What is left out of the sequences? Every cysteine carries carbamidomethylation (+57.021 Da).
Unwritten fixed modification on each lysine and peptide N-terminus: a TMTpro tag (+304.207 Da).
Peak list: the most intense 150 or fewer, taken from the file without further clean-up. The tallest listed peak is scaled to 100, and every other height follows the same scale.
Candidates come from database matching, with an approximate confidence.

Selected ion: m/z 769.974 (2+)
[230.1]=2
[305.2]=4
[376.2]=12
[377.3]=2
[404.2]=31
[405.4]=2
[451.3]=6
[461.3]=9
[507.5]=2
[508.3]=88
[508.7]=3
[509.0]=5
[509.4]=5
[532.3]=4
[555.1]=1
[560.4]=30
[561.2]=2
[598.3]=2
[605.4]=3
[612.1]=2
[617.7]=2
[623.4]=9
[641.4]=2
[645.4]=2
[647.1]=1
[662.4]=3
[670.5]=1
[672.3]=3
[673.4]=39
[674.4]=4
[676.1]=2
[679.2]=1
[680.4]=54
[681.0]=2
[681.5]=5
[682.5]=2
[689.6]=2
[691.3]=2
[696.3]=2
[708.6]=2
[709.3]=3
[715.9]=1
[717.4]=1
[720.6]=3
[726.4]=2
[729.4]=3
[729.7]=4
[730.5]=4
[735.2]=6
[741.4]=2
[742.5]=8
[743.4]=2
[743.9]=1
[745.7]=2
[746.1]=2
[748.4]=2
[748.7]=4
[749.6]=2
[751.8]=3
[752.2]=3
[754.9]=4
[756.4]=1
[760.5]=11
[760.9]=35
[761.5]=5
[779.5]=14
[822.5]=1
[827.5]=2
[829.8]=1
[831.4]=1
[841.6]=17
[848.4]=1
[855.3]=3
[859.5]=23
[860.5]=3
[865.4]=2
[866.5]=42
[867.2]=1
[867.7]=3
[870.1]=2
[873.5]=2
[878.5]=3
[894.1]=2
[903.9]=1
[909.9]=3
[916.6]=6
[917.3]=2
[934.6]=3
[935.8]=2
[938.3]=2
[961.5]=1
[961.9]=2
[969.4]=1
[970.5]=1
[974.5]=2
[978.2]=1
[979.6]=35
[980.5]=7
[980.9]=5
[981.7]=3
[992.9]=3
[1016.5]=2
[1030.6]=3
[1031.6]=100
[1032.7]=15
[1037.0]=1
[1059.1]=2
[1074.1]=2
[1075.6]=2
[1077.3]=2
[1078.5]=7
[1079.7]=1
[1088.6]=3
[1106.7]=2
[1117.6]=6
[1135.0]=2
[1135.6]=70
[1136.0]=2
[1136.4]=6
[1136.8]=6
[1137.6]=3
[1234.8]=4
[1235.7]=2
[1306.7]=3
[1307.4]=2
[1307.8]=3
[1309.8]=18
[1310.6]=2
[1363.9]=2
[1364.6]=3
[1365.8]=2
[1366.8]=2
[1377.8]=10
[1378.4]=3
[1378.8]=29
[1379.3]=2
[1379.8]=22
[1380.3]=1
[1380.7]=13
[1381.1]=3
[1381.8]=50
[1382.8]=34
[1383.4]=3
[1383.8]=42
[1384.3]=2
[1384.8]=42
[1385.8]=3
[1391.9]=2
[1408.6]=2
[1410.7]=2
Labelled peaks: 451.3 -> y1, 508.3 -> y2, 623.4 -> y3, 680.4 -> y4, 779.5 -> y5, 866.5 -> y6, 979.6 -> y7, 1078.5 -> y8, 1135.6 -> y9, 404.2 -> b1, 461.3 -> b2, 560.4 -> b3, 673.4 -> b4, 760.5 -> b5, 859.5 -> b6, 916.6 -> b7, 1031.6 -> b8, 1088.6 -> b9, 605.4 -> y3-H2O, 662.4 -> y4-H2O, 1117.6 -> y9-H2O, 742.5 -> b5-H2O, 841.6 -> b6-H2O, 376.2 -> a1, 532.3 -> a3, 645.4 -> a4, 760.9 -> prec-H2O²⁺, 561.2 -> b3 iso1, 674.4 -> b4 iso1, 743.4 -> b5-H2O iso1, 860.5 -> b6 iso1, 980.5 -> y7 iso1, 1032.7 -> b8 iso1, 1079.7 -> y8 iso1
Best hit: VGVLSVGDGK, 0.99
Modifications: only the fixed ones; Formula: C56[13C]14H121N13[15N]4O20; Calculated mass: 1537.9325 Da; Bonds covered: 9 of 9; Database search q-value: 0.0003; Source protein: serine-type D-Ala-D-Ala carboxypeptidase (KY5_3489c, A0A291QAI1); Protein positions: 953-962; Protein's organism: Streptomyces formicae

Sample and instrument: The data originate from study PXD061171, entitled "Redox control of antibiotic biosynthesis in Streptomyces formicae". Species of origin: Streptomyces formicae. Sample conditions: material: whole-cell biomass; medium: SFM agar; time: 5 days growth. The proteins had been digested by trypsin. Setup: Orbitrap Eclipse, CID. Low-resolution MS/MS; allow 0.5 m/z on fragment masses.